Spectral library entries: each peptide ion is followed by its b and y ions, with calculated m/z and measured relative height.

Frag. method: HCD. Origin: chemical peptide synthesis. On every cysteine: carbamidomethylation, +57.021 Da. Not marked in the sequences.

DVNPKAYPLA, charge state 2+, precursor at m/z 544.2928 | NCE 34
203.14, 3 = y2
215.10, 20 = b2
300.19, 17 = y3
329.15, 8 = b3
394.70, 2 = b7++
426.20, 1 = b4
443.23, 5 = b8++
463.26, 4 = y4
554.29, 2 = b5
625.33, 20 = b6
662.39, 2 = y6
759.44, 14 = y7
788.39, 100 = b7
873.48, 5 = y8
885.45, 1 = b8
998.53, 1 = b9

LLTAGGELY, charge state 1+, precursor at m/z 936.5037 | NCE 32
182.08, 24 = y1
227.18, 100 = b2
295.17, 74 = y2
328.22, 77 = b3
399.26, 12 = b4
456.28, 16 = b5
481.23, 2 = y4
513.30, 29 = b6
538.25, 4 = y5
609.29, 8 = y6
642.35, 65 = b7
710.34, 3 = y7
755.43, 8 = b8
823.42, 2 = y8

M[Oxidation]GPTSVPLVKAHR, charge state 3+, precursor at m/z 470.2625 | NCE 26
175.12, 7 = y1
205.06, 30 = b2
256.16, 5 = y4++
302.12, 2 = b3
305.69, 5 = y5++
312.18, 4 = y2
383.21, 14 = y3
403.16, 2 = b4
410.76, 43 = y7++
460.30, 11 = y8++
503.81, 32 = y9++
511.31, 18 = y4
554.34, 31 = y10++
589.27, 5 = b6
602.86, 100 = y11++
610.38, 11 = y5
631.37, 43 = y12++
723.46, 4 = y6
799.40, 3 = b8
820.52, 35 = y7
1006.62, 2 = y9

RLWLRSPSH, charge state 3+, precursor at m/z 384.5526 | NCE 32
156.08, 100 = y1
228.64, 2 = b3++
243.11, 10 = y2
270.19, 6 = b2
340.16, 5 = y3
363.23, 17 = b5++
406.75, 11 = b6++
427.19, 5 = y4
441.73, 2 = y7++
455.27, 7 = b7++
456.27, 18 = b3
498.79, 40 = b8++
569.36, 9 = b4
583.29, 1 = y5
696.38, 3 = y6
725.46, 1 = b5
812.49, 3 = b6
882.46, 3 = y7
909.54, 2 = b7

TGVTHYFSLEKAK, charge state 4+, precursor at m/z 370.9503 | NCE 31
147.11, 46 = y1
159.08, 23 = b2
173.63, 3 = y3++
218.15, 68 = y2
238.15, 2 = y4++
248.63, 2 = b5++
258.14, 21 = b3
294.69, 8 = y5++
329.18, 22 = y8+++
330.16, 17 = b6++
346.24, 61 = y3
359.19, 2 = b4
374.87, 10 = y9+++
408.55, 18 = y10+++
411.74, 5 = y7++
441.57, 4 = y11+++
447.21, 2 = b8++
460.58, 6 = y12+++
475.29, 100 = y4
493.27, 9 = y8++
496.25, 5 = b5
561.80, 37 = y9++
588.37, 47 = y5
612.32, 50 = y10++
632.32, 2 = b11++
675.40, 65 = y6
806.38, 4 = b7
822.47, 38 = y7
893.42, 3 = b8
985.54, 47 = y8
1122.59, 2 = y9

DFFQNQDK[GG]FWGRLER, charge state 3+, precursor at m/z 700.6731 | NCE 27
175.12, 5 = y1
263.10, 32 = b2
315.69, 4 = y5++
408.73, 3 = y6++
410.17, 8 = b3
482.26, 6 = y7++
538.23, 1 = b4
603.33, 18 = y8++
660.84, 17 = y9++
724.87, 24 = y10++
781.89, 100 = y11++
845.92, 84 = y12++
919.46, 84 = y13++

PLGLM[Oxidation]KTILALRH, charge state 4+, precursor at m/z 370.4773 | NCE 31
156.08, 44 = y1
211.14, 15 = b2
213.13, 4 = y3++
248.65, 10 = y4++
268.17, 21 = b3
305.20, 14 = y5++
312.18, 19 = y2
361.74, 3 = y6++
379.22, 6 = b7++
381.25, 18 = b4
412.26, 6 = y7++
423.59, 3 = y11+++
425.26, 45 = y3
435.76, 3 = b8++
461.28, 2 = y12+++
476.31, 6 = y8++
496.30, 100 = y4
528.29, 3 = b5
549.83, 5 = y9++
609.38, 64 = y5
634.88, 7 = y11++
656.38, 4 = b6
722.47, 15 = y6
757.43, 2 = b7
823.51, 18 = y7
951.61, 3 = y8

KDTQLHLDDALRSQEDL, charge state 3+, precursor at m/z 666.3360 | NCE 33
132.10, 100 = y1
173.09, 9 = b3++
244.13, 32 = b2
247.13, 55 = y2
362.19, 77 = b6++
473.24, 9 = b4
476.25, 23 = b8++
533.76, 23 = b9++
569.28, 64 = b10++
586.32, 50 = b5
625.82, 14 = b11++
703.87, 14 = b12++
706.34, 41 = y12++
723.38, 55 = b6
747.36, 36 = y6
762.89, 9 = y13++
811.42, 18 = b14++
860.45, 45 = y7
875.94, 23 = b15++
877.44, 27 = y15++
931.48, 55 = y8
933.45, 41 = b16++
934.95, 55 = y16++
1046.51, 41 = y9
1161.54, 82 = y10
1274.62, 41 = y11
1411.68, 18 = y12

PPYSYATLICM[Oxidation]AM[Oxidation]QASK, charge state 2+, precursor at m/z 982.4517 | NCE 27
234.14, 29 = y2
305.18, 14 = y3
358.18, 43 = b3
445.21, 57 = b4
580.28, 43 = y5
608.27, 57 = b5
651.31, 14 = y6
679.31, 43 = b6
780.36, 14 = b7
893.44, 71 = b8
933.93, 43 = y16++
958.38, 71 = y8
1006.52, 100 = b9
1071.46, 57 = y9
1285.59, 14 = y11
1356.63, 14 = y12